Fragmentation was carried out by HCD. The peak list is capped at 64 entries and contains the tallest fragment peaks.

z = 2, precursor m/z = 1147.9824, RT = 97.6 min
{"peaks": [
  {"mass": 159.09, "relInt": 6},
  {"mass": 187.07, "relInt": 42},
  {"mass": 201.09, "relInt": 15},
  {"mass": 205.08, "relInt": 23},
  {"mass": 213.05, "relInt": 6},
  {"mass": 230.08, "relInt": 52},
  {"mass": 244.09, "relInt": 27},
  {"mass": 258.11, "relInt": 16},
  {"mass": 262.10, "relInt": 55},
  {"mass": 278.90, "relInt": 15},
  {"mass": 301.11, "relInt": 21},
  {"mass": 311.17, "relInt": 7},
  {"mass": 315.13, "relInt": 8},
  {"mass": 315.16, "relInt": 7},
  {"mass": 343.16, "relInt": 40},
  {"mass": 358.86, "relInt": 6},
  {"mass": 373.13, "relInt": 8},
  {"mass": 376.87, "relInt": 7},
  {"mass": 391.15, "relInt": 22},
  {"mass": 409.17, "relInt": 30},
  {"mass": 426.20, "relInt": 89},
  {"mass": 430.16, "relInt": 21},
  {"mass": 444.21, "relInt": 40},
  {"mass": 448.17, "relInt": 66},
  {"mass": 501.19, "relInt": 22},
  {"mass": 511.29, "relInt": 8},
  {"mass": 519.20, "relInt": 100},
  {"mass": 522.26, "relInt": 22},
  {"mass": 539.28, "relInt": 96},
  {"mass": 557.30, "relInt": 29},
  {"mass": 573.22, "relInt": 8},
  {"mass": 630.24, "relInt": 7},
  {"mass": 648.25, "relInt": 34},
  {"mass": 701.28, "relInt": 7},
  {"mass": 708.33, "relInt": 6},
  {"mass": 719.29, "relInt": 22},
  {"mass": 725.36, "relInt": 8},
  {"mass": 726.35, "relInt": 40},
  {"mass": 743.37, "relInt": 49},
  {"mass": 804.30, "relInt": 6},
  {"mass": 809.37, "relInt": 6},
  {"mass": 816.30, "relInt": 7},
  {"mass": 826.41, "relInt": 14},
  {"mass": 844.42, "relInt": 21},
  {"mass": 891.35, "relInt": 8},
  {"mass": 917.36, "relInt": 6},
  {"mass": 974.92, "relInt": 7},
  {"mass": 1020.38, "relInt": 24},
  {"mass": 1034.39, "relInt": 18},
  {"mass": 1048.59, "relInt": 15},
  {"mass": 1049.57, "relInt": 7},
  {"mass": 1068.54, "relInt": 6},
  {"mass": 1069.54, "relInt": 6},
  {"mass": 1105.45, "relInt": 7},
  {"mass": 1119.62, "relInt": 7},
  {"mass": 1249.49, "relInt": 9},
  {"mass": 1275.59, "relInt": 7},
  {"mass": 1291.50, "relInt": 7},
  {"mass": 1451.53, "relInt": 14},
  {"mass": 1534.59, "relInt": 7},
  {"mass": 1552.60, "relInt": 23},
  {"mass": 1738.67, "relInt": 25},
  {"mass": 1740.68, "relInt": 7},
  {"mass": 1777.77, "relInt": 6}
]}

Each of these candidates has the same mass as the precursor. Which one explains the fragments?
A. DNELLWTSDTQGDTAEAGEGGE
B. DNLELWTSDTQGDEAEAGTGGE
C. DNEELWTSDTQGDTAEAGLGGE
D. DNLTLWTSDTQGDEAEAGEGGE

D, DNLTLWTSDTQGDEAEAGEGGE.

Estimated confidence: firm, 99%
Explained peaks: imm. W (159.09) | y2-H2O (187.07) | EA internal (201.09) | y2 (205.08) | b2-NH3 (213.05) | b2 (230.08) | y3-H2O (244.09) | EAG internal (258.11) | y3 (262.10) | QGD internal (301.11) | AGEG internal (315.13) | a3 (315.16) | b3 (343.16) | y4-H2O (373.13) | y4 (391.15) | b4-H2O (426.20) | y5-H2O (430.16) | b4 (444.21) | y5 (448.17) | y6-H2O (501.19) | y6 (519.20) | b5-H2O (539.28) | b5 (557.30) | y7-H2O (630.24) | y7 (648.25) | y8-H2O (701.28) | y8 (719.29) | b6-H2O (725.36) | b6-NH3 (726.35) | b6 (743.37) | b7-H2O (826.41) | b7 (844.42) | y11 (1020.38) | y13 (1249.49) | b11 (1275.59) | y15 (1451.53) | y16-H2O (1534.59) | y16 (1552.60) | y17 (1738.67)